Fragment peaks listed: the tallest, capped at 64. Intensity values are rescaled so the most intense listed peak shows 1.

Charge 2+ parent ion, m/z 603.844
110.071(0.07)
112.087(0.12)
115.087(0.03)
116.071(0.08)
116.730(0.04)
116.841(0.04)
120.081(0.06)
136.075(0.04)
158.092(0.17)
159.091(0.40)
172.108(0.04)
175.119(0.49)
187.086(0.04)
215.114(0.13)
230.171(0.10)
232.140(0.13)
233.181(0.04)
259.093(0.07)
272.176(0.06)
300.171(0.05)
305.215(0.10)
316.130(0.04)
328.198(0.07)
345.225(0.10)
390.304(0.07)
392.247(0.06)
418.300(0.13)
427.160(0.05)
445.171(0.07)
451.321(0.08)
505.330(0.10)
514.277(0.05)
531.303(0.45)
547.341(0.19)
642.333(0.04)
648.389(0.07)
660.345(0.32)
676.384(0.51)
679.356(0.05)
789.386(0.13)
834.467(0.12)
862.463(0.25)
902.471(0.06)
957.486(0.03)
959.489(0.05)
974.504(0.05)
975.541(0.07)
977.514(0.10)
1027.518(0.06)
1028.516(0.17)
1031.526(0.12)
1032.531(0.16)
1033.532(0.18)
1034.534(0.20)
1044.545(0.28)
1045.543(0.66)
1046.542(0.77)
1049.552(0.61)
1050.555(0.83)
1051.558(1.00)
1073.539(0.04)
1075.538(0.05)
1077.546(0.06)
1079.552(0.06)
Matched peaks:
175.12	y1
232.14	y2
345.23	y3
531.30	y4
660.35	y5
789.39	y6
418.30	b1
547.34	b2
676.38	b3
862.46	b4
975.54	b5
158.09	y1-NH3
215.11	y2-NH3
328.20	y3-NH3
514.28	y4-NH3
642.33	y5-H2O
390.30	a1
648.39	a3
834.47	a4
427.16	int(EEW-H2O)
445.17	int(EEW)
112.09	imm. R-NH3
159.09	imm. W
305.22	whole tag
Best candidate: (+304.21)-LEEWLGR, probable; or (+304.21)-IEEWIGR, outside chance
Mass alone cannot separate the I and L versions.
Modified residues: a TMTpro tag on the N-terminus
Molecular formula: C49[13C]7H88N12[15N]2O15
Calculated mass: 1205.6729 Da
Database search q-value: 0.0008
Neutral mass: 1205.673 Da
Order not fixed by the main ion series: none

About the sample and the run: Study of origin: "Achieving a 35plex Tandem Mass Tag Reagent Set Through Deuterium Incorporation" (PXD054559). Taxon: Homo sapiens. The sample: material: cells. Enzymatic digestion was performed using trypsin. Fragmentation = HCD.